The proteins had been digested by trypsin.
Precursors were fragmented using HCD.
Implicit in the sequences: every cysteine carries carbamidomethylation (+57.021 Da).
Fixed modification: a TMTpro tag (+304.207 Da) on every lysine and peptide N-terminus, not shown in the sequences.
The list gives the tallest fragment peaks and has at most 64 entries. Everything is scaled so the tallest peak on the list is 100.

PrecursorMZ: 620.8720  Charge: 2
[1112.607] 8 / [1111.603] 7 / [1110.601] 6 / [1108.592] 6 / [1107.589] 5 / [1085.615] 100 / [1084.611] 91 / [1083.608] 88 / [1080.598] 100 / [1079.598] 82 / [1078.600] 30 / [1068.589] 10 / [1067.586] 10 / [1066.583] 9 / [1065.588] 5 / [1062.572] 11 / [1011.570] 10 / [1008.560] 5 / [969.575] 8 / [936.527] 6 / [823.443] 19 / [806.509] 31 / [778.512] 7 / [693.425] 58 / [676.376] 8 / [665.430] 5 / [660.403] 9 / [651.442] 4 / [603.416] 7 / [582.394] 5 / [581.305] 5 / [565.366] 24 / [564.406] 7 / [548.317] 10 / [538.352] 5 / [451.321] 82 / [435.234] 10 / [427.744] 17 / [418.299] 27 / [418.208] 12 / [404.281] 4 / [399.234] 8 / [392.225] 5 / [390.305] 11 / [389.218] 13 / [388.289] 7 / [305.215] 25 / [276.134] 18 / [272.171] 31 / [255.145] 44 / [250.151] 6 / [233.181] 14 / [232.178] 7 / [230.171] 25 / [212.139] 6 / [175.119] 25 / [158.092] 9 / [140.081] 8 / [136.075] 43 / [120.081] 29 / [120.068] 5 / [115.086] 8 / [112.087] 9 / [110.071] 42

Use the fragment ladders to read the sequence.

Converting the precursor at m/z 620.8720 (2+) to neutral mass gives 1239.729 Da.

y ions: C-terminus first, starting mass water plus a proton (19.018):
y1 175.119: +156.101 = R
y2 272.171: +97.052 = P
y3 435.234: +163.063 = Y
y4 548.317: +113.083 = L/I
y5 676.376: +128.059 = Q
y6 823.443: +147.067 = F
Gap from the last y ion to MH+: 417.29 = L/I with the terminal +304.21

b series, N-terminal end first, starting from the mass of a proton (1.007):
b1 418.299: +417.292 = L/I with the terminal +304.21
b2 565.366: +147.067 = F
b3 693.425: +128.059 = Q
b4 806.509: +113.084 = L/I
b5 969.575: +163.066 = Y
Between the last b ion and the whole peptide (MH+ - H2O): 253.15 = tentatively P + R, order unknown

The matching sequence is LFQLYPR, which has a calculated mass of 1239.730 Da. Telling L from I takes more than these masses.

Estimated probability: 0.99
Interpreted peaks:
175.12	y1
272.17	y2
435.23	y3
548.32	y4
676.38	y5
823.44	y6
418.30	b1
565.37	b2
693.43	b3
806.51	b4
969.58	b5
158.09	y1-NH3
255.15	y2-NH3
418.21	y3-NH3
390.31	a1
665.43	a3
778.51	a4
389.22	internal FQL
112.09	imm. R-NH3
120.08	imm. F
136.08	imm. Y
305.22	intact tag